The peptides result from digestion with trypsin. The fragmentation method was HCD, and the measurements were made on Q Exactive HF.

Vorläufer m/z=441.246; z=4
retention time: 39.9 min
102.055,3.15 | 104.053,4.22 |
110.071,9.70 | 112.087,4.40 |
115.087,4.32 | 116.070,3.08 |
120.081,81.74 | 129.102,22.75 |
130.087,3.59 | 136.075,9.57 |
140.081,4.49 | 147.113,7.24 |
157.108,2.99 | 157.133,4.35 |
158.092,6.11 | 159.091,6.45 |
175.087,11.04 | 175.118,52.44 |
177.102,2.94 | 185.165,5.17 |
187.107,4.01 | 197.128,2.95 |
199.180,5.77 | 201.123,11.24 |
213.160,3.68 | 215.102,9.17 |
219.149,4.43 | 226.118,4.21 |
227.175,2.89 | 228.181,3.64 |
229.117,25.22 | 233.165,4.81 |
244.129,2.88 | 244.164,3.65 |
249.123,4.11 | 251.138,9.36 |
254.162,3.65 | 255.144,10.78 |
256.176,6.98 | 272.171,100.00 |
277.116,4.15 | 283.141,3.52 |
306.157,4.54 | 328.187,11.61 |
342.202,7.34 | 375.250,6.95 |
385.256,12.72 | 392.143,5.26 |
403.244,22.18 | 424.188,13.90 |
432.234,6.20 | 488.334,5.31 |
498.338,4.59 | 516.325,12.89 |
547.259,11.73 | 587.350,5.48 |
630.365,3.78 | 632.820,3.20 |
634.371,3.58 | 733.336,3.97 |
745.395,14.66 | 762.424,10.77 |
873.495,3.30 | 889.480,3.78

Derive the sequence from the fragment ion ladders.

Precursor at m/z 441.246 and 4+, hence neutral mass 1760.955 Da.

y-ion series, C-terminus onward, starting at 19.018 (water plus a proton):
y1 175.118: +156.100 = R
y2 272.171: +97.053 = P
y3 385.256: +113.085 = L/I
y4 498.338: +113.082 = L/I
y(n) 889.480: +391.142 = an unassigned stretch
MH+ - last y ion: 872.48 = an unassigned stretch

For the b series, read from the N-terminus and start from a proton (1.007):
b2 256.176: +255.169 = a mass that would fit R + V
b3 403.244: +147.068 = F
b4 516.325: +113.081 = L/I
b5 630.365: +114.040 = N
b6 745.395: +115.030 = D
b7 873.495: +128.100 = K

Result: [255.169]FLNDK[391.142]LLPR, incomplete where a mass is shown. Read L as L or I.

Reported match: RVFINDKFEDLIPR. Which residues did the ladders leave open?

Gap 255.169 -> RV (255.170)
Gap 391.142 -> FED (391.138)
Calculated mass 1760.957 Da; observed 1760.955 Da.

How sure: secure, 99%
Ion assignments:
102.055 E immonium
112.087 R-NH3 immonium
120.081 b2-NH3(2+)
157.108 y1-H2O
158.092 y1-NH3
175.118 y1
199.180 internal LI-CO
201.123 internal DL-CO
227.175 internal LI
228.181 a2
229.117 internal DL
244.129 internal DK
249.123 internal FE-CO
254.162 y2-H2O
255.144 y2-NH3
256.176 b2
272.171 y2
277.116 internal FE
342.202 internal DLI
375.250 a3
385.256 y3
392.143 internal FED
403.244 b3
488.334 a4
498.338 y4
516.325 b4
630.365 b5
632.820 b10(2+)
745.395 b6
873.495 b7
889.480 y7